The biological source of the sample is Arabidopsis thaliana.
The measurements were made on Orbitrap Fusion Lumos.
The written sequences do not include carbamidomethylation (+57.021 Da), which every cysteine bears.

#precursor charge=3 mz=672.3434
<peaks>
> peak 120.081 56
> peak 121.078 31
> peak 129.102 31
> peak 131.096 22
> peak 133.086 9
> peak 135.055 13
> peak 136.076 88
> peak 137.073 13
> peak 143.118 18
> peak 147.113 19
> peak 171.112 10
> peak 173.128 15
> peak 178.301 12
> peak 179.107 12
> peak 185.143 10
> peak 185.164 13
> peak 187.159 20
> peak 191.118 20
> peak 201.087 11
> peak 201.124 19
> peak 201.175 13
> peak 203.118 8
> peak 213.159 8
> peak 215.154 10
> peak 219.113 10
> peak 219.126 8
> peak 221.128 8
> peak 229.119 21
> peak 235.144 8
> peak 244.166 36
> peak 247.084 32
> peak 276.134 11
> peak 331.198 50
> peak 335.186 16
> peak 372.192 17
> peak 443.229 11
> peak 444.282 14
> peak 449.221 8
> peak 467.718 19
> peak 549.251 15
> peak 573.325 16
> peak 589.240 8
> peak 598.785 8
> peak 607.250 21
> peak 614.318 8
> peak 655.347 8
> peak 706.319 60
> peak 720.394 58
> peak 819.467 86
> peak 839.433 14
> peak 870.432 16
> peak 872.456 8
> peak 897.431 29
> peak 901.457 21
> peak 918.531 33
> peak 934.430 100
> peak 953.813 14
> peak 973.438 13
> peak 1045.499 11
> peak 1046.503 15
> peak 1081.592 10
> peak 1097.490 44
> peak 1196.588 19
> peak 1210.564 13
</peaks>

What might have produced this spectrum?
{"M[Oxidation]RSDTVLDYVVFELSPK": "99%"}

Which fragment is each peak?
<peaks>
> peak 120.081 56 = F immonium
> peak 121.078 31 = ?
> peak 129.102 31 = y(1)-18
> peak 131.096 22 = ?
> peak 133.086 9 = ?
> peak 135.055 13 = ?
> peak 136.076 88 = Y immonium
> peak 137.073 13 = ?
> peak 143.118 18 = ?
> peak 147.113 19 = y(1)
> peak 171.112 10 = ?
> peak 173.128 15 = TV-28 internal
> peak 178.301 12 = ?
> peak 179.107 12 = ?
> peak 185.143 10 = ?
> peak 185.164 13 = VL-28 internal
> peak 187.159 20 = ?
> peak 191.118 20 = ?
> peak 201.087 11 = ?
> peak 201.124 19 = TV internal
> peak 201.175 13 = ?
> peak 203.118 8 = ?
> peak 213.159 8 = VL internal
> peak 215.154 10 = ?
> peak 219.113 10 = ?
> peak 219.126 8 = ?
> peak 221.128 8 = ?
> peak 229.119 21 = LD internal
> peak 235.144 8 = ?
> peak 244.166 36 = y(2)
> peak 247.084 32 = ?
> peak 276.134 11 = ?
> peak 331.198 50 = y(3)
> peak 335.186 16 = ?
> peak 372.192 17 = ?
> peak 443.229 11 = ?
> peak 444.282 14 = y(4)
> peak 449.221 8 = ?
> peak 467.718 19 = b(8)^2+
> peak 549.251 15 = b(9)^2+
> peak 573.325 16 = y(5)
> peak 589.240 8 = b(5)-18
> peak 598.785 8 = b(10)^2+
> peak 607.250 21 = b(5)
> peak 614.318 8 = ?
> peak 655.347 8 = ?
> peak 706.319 60 = b(6)
> peak 720.394 58 = y(6)
> peak 819.467 86 = y(7)
> peak 839.433 14 = ?
> peak 870.432 16 = b(8)-64
> peak 872.456 8 = ?
> peak 897.431 29 = ?
> peak 901.457 21 = ?
> peak 918.531 33 = y(8)
> peak 934.430 100 = b(8)
> peak 953.813 14 = ?
> peak 973.438 13 = ?
> peak 1045.499 11 = ?
> peak 1046.503 15 = ?
> peak 1081.592 10 = y(9)
> peak 1097.490 44 = b(9)
> peak 1196.588 19 = ?
> peak 1210.564 13 = ?
</peaks>

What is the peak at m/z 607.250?
The ion b(5) gives the peak at m/z 607.250; it corresponds to the first 5 residues (MRSDT), charge 1+.